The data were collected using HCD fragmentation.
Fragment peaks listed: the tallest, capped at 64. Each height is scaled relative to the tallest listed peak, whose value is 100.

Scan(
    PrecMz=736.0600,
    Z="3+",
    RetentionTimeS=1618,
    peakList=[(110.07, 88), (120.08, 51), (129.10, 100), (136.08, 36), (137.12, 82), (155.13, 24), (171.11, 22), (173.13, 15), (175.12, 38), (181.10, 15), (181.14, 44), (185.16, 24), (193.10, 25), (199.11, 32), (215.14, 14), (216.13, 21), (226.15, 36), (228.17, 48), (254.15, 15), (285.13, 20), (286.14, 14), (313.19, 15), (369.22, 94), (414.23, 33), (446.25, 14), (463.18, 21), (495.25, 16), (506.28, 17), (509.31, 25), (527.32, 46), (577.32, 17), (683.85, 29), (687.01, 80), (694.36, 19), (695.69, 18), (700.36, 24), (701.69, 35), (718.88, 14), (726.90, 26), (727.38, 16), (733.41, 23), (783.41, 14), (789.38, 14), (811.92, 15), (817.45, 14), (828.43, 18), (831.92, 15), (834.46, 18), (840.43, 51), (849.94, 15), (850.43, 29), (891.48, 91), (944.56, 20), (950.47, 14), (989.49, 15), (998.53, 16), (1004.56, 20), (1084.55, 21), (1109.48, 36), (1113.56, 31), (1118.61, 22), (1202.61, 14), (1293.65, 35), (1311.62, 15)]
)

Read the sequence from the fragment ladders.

The precursor m/z of 736.0600 at charge 3+ translates to a neutral mass of 2205.158 Da.

y-ion series, C-terminus onward, starting at 19.018 (water plus a proton):
y1 175.12: +156.10 = R
y3 369.22: +194.10 = a gap (could be G + H, or P + P, in either order)
y4 506.28: +137.06 = H
y5 577.32: +71.04 = A
y? 733.41: +156.09 = a gap (could be R, or G + V, in either order)
y? 834.46: +101.05 = T
y? 891.48: +57.02 = G
y? 1004.56: +113.08 = L/I
y? 1118.61: +114.05 = N
Delta (MH+ - last y): 1087.56 = a gap that this step does not resolve

For the b series, read from the N-terminus and start from a proton (1.007):
b2 199.11: +198.10 = a gap (could be P + T, in either order)
b3 286.14: +87.03 = S
b4 414.23: +128.09 = K
b5 527.32: +113.09 = L/I
b? 989.49: +462.17 = a gap that this step does not resolve
b? 1202.61: +213.12 = a gap (could be G + R, or N + V, in either order)

b 989.49 plus y 1118.61 differs from the neutral mass plus two protons by 99.07 = V

Result: {198.10}SKL{462.17}VNLGT{156.09}AH{194.10}R, incomplete where a mass is shown. Read L as L or I.

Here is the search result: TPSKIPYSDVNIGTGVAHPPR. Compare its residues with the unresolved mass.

198.10 = TP (calculated 198.100)
462.17 = PYSD (calculated 462.175)
156.09 = GV (calculated 156.090)
194.10 = PP (calculated 194.106)
Total: 2205.154 Da calculated, 2205.158 Da from the precursor.

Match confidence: very high, 99%
Annotation: 110.07 (imm. H); 136.08 (imm. Y); 171.11 (a2); 175.12 (y1); 181.10 (b2-H2O); 199.11 (b2); 216.13 (int. SK); 286.14 (b3); 313.19 (int. PSK); 369.22 (y3); 414.23 (b4); 446.25 (y9^2); 463.18 (int. PYSD); 495.25 (b9^2); 506.28 (y4); 509.31 (b5-H2O); 527.32 (b5); 577.32 (y5); 733.41 (y7); 831.92 (y16-NH3^2); 834.46 (y8); 840.43 (y16^2); 891.48 (y9); 989.49 (b9); 1004.56 (y10); 1118.61 (y11); 1202.61 (b11)